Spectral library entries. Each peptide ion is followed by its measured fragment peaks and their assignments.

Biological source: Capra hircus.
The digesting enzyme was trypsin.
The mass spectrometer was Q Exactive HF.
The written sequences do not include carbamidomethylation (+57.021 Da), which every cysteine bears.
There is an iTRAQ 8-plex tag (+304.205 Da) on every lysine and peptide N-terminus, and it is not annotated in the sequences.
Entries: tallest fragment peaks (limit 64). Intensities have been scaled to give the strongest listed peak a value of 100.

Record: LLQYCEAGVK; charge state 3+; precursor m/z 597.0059
101.071 16 imm Q
102.055 11 imm E
110.071 100
129.102 11
133.043 21 imm C(cam)
136.076 56 imm Y
139.087 4
141.091 9
141.103 5
143.103 6
145.100 13
147.109 17
149.116 4
153.107 5
159.104 8
163.111 8
181.097 9
199.071 4
201.181 31
203.183 19
205.190 8
219.192 31
221.194 17
223.201 6
233.092 4
242.150 6
262.086 4
290.081 9
305.208 17 tag ion
323.219 32
330.223 4
360.250 5
378.260 5
390.298 9 a1
398.714 10
407.228 18
412.713 5
417.294 5
418.293 78 b1
421.225 15
434.251 4
451.314 48 y1
453.933 4
503.381 5 a2
519.286 6
531.377 42 b2
533.319 19
548.404 7
550.385 6 y2
590.341 8
607.404 20 y3
631.443 6 a3
659.437 55 b3
676.389 11
678.440 10 y4
686.374 6
704.384 52
794.504 5 a4
807.483 5 y5
813.450 5
822.498 14 b4
824.416 4
841.441 11
891.524 5
How sure: 0.99

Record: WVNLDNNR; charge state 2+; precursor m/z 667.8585
103.643 5
110.071 8
112.087 14 imm R-NH3
130.066 16
141.092 10
143.104 6
145.100 13
147.110 19
158.093 13 y1-NH3
159.090 5 imm W
159.105 10
163.111 15
170.060 11
172.004 6
172.028 4
175.119 38 y1
200.140 6
201.181 28
203.184 16
205.190 6
214.119 8 VN internal
219.190 14
221.195 7
229.092 6 NN internal
229.117 12 LD internal
241.133 5
245.110 6
255.110 4
258.161 9
272.136 14 y2-NH3
286.155 5
289.164 11 y2
304.227 6
305.208 9
334.114 4
342.174 7
344.177 13
352.126 7
369.152 9
372.178 5
386.177 25 y3-NH3
400.197 13
403.206 92 y3
423.160 4
463.293 14 a1
491.290 25 b1
518.227 9 y4
590.352 9 b2
631.314 11 y5
704.402 10 b3
728.336 16 y6-NH3
745.357 32 y6
827.402 4 y7-NH3
844.429 50 y7
854.413 6
935.727 4
995.462 5
1013.490 14
1030.504 100
1116.531 14
1170.594 5
1188.601 11
1192.612 16
1194.599 8
How sure: 0.99

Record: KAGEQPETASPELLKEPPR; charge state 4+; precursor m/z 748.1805
101.071 9 imm Q
139.086 12
141.091 17
143.108 9
145.100 22
147.109 27
149.117 12
159.104 15
163.111 14
175.119 32 y1
199.108 20 PE-CO internal
201.182 48
203.183 44
205.190 26
219.193 28
221.194 29
223.201 13
227.103 40 PE internal
255.146 10 y2-NH3
272.172 10 y2
305.209 21 tag ion
310.142 11
328.150 18 PET internal
351.214 9 y3-H2O
352.198 21 y3-NH3
369.217 97
370.227 13
404.774 19 b2(2+)
433.289 23 b3(2+)
483.809 21
497.808 62 b4(2+)
498.272 21 y4
506.321 15
547.839 30
561.339 15
561.836 100 b5(2+)
578.870 16 y7(2+)
674.882 27 b7(2+)
690.404 10
691.917 33 y9(2+)
716.400 13 b8-H2O(2+)
725.408 18 b8(2+)
735.439 14 y10(2+)
737.504 16 b1
743.922 9 prec-NH3(4+)
760.923 18 b9(2+)
770.952 10 y11(2+)
795.436 16 b10-H2O(2+)
804.434 14 b10(2+)
818.466 14
821.473 15 y12(2+)
895.833 10
917.497 9 b12(2+)
930.563 19 y5
934.526 21 y14(2+)
994.620 14 b4
1014.616 8 PELLKE internal
1043.648 20 y6
1078.633 10
1122.665 19 b5
1156.736 10 y7
1382.824 42 y9
1469.849 13 y10
1563.847 10
How sure: 0.99

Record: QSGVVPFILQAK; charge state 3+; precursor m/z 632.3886
101.071 9 imm Q
129.102 5
131.118 6
139.086 3
141.092 8
143.104 5
145.101 6
147.109 13
149.117 4
155.081 3
159.104 4
163.112 2
199.180 4 IL-CO internal
200.103 3 QA internal
201.180 14
203.184 16
205.190 6
217.134 40 PF-CO internal
219.191 12
221.194 17
223.201 6
225.124 3
227.176 3 IL internal
233.165 4
242.150 7 LQ internal
245.129 44 PF internal
251.647 4
280.159 6
289.163 3
302.163 3
305.208 8 tag ion
316.703 10
324.700 3
330.218 5
338.697 5
358.213 13 PFI internal
388.231 7
405.271 3 a1
413.192 3
415.199 3
433.266 23 b1
436.758 10
451.313 37 y1
520.296 7 b2
522.350 44 y2
559.310 6 b3-H2O
576.318 3
577.320 38 b3
648.393 26 a4
650.409 14 y3
662.413 2
675.390 7
676.388 92 b4
728.448 3
747.462 9 a5
757.445 3 b5-H2O
763.492 12 y4
774.454 6
775.456 100 b5
872.507 4 b6
876.582 3 y5
991.586 11 a7
1019.577 36 b7
1132.659 7 b8
How sure: 0.99

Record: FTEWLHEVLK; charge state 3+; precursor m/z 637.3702
101.071 5
110.071 100 imm H
130.066 3
136.076 13
139.087 3
141.091 6
141.105 2
143.108 3
145.100 8
147.109 10
149.116 2
153.109 5
159.091 11 imm W
163.111 4
166.087 3
175.120 3
183.149 7
201.182 12
203.184 11
205.191 3
219.193 7
221.129 2
221.194 7
223.156 4
227.430 5
251.148 6
263.139 35
267.110 4
273.135 3
301.129 7
304.225 3
305.207 9
326.170 11
365.195 2
390.297 4
414.217 2
416.158 5
418.293 27
451.315 7 y1
452.271 5
461.242 2
475.314 6
501.331 23
519.341 16
529.247 3
535.315 3 b2-H2O
564.398 4 y2
598.296 4
626.289 5
639.418 3
648.400 6
663.468 3 y3
666.410 12
682.369 13 b3
739.374 3
740.377 3
840.457 3 a4
854.424 3
868.451 9 b4
981.536 6 b5
991.571 9
992.571 10
1154.643 4
1155.638 7
How sure: 0.99